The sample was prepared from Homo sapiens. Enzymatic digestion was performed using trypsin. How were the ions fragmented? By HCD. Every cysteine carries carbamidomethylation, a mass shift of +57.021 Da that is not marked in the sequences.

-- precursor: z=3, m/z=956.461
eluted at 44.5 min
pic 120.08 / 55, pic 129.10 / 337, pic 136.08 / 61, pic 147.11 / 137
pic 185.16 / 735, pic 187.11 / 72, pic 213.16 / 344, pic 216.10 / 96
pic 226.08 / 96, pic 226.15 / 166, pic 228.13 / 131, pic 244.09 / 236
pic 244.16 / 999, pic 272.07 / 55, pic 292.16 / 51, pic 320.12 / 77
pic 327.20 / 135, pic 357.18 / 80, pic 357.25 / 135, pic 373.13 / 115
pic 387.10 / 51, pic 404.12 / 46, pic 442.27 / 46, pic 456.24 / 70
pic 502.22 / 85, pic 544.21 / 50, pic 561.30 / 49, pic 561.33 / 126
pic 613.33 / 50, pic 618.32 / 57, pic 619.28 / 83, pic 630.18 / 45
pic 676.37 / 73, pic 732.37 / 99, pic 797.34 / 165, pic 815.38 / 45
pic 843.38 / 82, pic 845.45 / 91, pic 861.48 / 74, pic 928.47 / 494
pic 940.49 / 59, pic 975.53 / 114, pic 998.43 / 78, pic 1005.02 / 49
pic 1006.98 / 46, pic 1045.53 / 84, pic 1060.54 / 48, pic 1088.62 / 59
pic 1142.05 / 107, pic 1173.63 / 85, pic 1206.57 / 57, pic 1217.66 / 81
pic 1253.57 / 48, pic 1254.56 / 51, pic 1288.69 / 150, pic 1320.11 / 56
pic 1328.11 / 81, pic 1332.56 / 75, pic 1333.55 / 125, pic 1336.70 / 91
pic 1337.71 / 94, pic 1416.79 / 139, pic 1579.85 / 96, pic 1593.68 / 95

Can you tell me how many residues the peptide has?
It contains 24 residues.

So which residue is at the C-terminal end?
Lysine, i.e. K.

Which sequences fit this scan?
VLNEECDQNWYKAELNGKDGFIPK
Match probability: 99%

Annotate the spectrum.
120.08 -> imm(F), 129.10 -> y1-H2O, 136.08 -> imm(Y), 147.11 -> y1, 185.16 -> a2, 213.16 -> b2, 216.10 -> int NE-CO, 226.08 -> int NE-H2O, 226.15 -> y2-H2O, 228.13 -> int LN, 244.09 -> int NE, 244.16 -> y2, 292.16 -> int YK, 320.12 -> int DGF, 327.20 -> b3, 357.18 -> int LNE, 357.25 -> y3, 373.13 -> int NEE, 404.12 -> int CDQ, 442.27 -> int KAEL, 456.24 -> b4, 544.21 -> int DQNW, 561.33 -> y5, 676.37 -> y6, 861.48 -> y8, 940.49 -> y16²⁺, 975.53 -> y9, 1088.62 -> y10, 1142.05 -> y19²⁺, 1206.57 -> y20²⁺, 1217.66 -> y11, 1288.69 -> y12, 1328.11 -> y22²⁺, 1416.79 -> y13, 1579.85 -> y14

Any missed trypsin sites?
Missed cleavage count: 2; located after K12 and K18.

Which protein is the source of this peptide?
Growth factor receptor-bound protein 2 (GRB2, P62993), residues 27 to 50.

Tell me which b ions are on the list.
b2, b3 and b4.

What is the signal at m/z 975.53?
m/z 975.53: y9, the last 9 residues (NGKDGFIPK), charge 1+.